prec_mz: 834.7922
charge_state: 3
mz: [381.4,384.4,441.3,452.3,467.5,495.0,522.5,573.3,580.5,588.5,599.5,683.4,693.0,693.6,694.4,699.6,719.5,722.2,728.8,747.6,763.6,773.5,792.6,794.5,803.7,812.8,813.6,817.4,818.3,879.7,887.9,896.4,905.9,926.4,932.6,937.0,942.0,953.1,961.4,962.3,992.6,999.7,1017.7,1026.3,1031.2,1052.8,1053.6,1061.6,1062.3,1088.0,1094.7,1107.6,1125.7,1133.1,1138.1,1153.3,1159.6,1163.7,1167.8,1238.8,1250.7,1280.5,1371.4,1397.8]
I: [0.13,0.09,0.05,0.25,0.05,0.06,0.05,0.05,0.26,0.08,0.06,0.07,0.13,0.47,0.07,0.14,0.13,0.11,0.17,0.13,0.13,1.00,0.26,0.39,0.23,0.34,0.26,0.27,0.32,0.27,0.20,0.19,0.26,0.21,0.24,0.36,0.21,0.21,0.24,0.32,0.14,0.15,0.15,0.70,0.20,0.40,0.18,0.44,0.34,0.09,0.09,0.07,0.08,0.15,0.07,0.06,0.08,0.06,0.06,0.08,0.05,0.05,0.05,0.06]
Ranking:
1. TVGSLPSHDGLVSM(ox)LLSVLQAPVR(+10)	98%
PTMs: oxidation on M14 and a heavy SILAC label on R24
Elemental formula: C103[13C]6H186N26[15N]4O34S
Bond coverage: 9 of 23
Source protein: Large ribosomal subunit protein uL10 (rplJ, A6QEJ1)
Location: 125-148
Species: Staphylococcus aureus
Observed mass: 2501.355 Da
Order not shown by the fragments: T1-V12, P22-R24
Explained peaks:
| m/z | ion |
|---|---|
| 381.4 | y3 |
| 452.3 | y4 |
| 573.3 | b12-H2O(2+) |
| 580.5 | y5 |
| 693.6 | y6 |
| 694.4 | y6 isotope |
| 699.6 | b14(2+) |
| 792.6 | y7 |
| 803.7 | b16-H2O(2+) |
| 812.8 | b16(2+) |
| 879.7 | y8 |
| 905.9 | b18(2+) |
| 953.1 | b19-H2O(2+) |
| 962.3 | b19(2+) |
| 1026.3 | b20(2+) |
| 1052.8 | b21-H2O(2+) |
| 1061.6 | b21(2+) |
| 1163.7 | b12 |
| 1250.7 | b13 |
| 1397.8 | b14 |

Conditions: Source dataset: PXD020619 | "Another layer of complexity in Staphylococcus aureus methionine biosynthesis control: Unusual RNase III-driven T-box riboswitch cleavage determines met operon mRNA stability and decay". Organism(s): Staphylococcus aureus subsp. aureus str. Newman. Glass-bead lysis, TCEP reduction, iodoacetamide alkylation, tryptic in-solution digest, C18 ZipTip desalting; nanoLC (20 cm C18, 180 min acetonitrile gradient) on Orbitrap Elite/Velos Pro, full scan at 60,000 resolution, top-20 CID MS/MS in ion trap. Experimental condition: strain: Newman; material: cells; medium: chemically defined medium without methionine; treatment: methionine addition after methionine deprivation; dose: 10 mM methionine. Digested with trypsin. Fragment tolerance: 0.5 m/z.